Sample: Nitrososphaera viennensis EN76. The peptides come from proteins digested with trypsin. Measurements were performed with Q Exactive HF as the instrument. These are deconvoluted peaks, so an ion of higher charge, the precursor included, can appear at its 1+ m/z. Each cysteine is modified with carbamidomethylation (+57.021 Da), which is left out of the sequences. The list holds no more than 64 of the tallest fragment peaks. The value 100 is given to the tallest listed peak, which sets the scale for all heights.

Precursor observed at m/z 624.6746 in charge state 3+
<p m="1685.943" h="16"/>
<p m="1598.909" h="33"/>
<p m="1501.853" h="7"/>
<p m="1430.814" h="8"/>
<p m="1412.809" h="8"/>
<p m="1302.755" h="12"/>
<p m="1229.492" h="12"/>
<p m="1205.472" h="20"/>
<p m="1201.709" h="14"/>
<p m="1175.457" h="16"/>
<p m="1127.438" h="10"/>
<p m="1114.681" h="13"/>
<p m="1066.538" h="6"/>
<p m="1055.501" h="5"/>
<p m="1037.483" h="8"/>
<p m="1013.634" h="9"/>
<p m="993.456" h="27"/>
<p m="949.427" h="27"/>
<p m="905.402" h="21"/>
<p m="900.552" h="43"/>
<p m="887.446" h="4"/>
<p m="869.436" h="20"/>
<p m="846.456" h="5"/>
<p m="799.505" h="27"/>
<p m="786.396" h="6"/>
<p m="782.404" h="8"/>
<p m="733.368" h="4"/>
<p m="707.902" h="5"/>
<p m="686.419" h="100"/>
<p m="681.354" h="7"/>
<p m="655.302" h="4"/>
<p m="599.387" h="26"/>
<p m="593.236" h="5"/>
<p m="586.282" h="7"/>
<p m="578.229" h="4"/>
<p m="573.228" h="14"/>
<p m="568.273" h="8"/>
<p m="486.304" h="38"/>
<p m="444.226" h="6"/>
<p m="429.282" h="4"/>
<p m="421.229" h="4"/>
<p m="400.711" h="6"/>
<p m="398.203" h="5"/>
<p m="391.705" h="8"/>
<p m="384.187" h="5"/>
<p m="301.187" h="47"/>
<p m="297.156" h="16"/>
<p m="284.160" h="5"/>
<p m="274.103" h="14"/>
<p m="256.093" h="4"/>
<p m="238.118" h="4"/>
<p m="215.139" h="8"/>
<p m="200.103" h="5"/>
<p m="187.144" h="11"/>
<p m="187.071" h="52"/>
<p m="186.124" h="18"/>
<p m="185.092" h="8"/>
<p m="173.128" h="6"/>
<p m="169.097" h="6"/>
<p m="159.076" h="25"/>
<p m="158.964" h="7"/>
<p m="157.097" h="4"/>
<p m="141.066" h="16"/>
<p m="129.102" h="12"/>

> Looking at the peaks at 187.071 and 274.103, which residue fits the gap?
Subtraction gives 87.032, which matches the residue mass of serine (S) (87.032).

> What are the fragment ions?
301.187 (y3 +PGK), 429.282 (y4 +K), 486.304 (y5 +G), 599.387 (y6 +I), 686.419 (y7 +S), 799.505 (y8 +I), 900.552 (y9 +T), 1013.634 (y10 +I), 1114.681 (y11 +T), 1201.709 (y12 +S), 1302.755 (y13 +T), 1430.814 (y14 +Q), 1501.853 (y15 +A), 1598.909 (y16 +P), 1685.943 (y17 +S), 187.071 (b2 +GE), 274.103 (b3 +S), 129.102 (y1-H2O), 186.124 (y2-H2O), 284.160 (y3-NH3), 1412.809 (y14-H2O), 256.093 (b3-H2O), 1055.501 (b11-H2O), 159.076 (a2), 157.097 (int. SP-CO), 169.097 (int. PA), 185.092 (int. SP), 187.144 (int. TI-CO), 200.103 (int. AQ), 215.139 (int. TI), 297.156 (int. PAQ), 384.187 (int. SPAQ), 398.203 (int. PAQT), 586.282 (int. PAQTST)

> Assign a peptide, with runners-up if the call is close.
GESPAQTSTITISIGKPGK (very strong)

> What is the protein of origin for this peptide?
Uncharacterized protein (NVIE_016740, A0A060HS03), residues 578 to 596.

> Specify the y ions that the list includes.
y3, y4, y5, y6, y7, y8, y9, y10, y11, y12, y13, y14, y15, y16 and y17.

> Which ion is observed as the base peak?
The identity of the m/z 686.419 peak is y7: the last 7 residues (SIGKPGK), charge 1+.

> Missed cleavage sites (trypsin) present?
Zero missed sites.